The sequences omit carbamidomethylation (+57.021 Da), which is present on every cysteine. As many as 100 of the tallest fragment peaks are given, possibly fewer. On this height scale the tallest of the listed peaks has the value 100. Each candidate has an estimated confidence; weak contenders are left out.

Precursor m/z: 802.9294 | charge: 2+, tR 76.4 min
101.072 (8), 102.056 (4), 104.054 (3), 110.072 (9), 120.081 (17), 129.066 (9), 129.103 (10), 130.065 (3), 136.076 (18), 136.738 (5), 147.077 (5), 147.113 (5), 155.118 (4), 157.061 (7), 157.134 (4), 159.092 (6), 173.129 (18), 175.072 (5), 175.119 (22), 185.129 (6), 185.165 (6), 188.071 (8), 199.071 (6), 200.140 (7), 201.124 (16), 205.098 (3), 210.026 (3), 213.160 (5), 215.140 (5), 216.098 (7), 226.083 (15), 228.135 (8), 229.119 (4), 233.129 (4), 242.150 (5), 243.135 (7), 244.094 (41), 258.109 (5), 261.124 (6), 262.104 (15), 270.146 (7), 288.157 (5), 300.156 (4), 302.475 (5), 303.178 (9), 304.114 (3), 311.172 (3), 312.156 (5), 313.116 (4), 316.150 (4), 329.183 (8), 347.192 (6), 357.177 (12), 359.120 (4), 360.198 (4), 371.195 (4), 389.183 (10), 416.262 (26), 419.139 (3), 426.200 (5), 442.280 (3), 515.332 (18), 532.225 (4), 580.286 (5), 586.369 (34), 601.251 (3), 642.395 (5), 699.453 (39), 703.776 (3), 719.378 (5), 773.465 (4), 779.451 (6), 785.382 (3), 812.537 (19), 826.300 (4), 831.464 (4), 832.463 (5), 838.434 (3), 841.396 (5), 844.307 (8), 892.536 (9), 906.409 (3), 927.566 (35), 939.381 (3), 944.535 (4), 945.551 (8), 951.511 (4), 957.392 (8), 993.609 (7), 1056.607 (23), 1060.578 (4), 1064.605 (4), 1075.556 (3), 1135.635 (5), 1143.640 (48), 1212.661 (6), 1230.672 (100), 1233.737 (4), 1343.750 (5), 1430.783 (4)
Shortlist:
1) SSSISSEDILAVLQR 0.99
Modifications: none; Theoretical neutral mass: 1603.8417 Da; Matched intensity: 61%; Bonds covered: 13 of 14; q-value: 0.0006; Protein's organism: Homo sapiens; Observed mass: 1603.844 Da; Cleavage: one end was not made by the enzyme; Order not shown by the fragments: none
Annotated peaks:
m/z 101.072: imm Q
m/z 102.056: imm E
m/z 147.077: a2
m/z 157.061: b2-H2O
m/z 157.134: internal-LA-CO
m/z 173.129: internal-SI-CO
m/z 175.072: b2
m/z 175.119: y1
m/z 185.129: internal-LA
m/z 185.165: internal-VL-CO
m/z 201.124: internal-SI
m/z 213.160: internal-VL
m/z 229.119: internal-DI
m/z 242.150: internal-LQ
m/z 244.094: b3-H2O
m/z 262.104: b3
m/z 270.146: internal-SSI-H2O
m/z 288.157: internal-SSI
m/z 303.178: y2
m/z 304.114: internal-SSE
m/z 357.177: b4-H2O
m/z 416.262: y3
m/z 419.139: internal-SSED
m/z 515.332: y4
m/z 586.369: y5
m/z 699.453: y6
m/z 812.537: y7
m/z 906.409: b9
m/z 927.566: y8
m/z 1056.607: y9
m/z 1143.640: y10
m/z 1212.661: y11-H2O
m/z 1230.672: y11
m/z 1343.750: y12
m/z 1430.783: y13

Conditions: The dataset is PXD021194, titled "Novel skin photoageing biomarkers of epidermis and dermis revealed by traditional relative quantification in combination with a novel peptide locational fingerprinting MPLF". Source species: Homo sapiens. The sample: material: skin epidermis. Enzymatic digestion was performed using trypsin. Instrument: Q Exactive, HCD.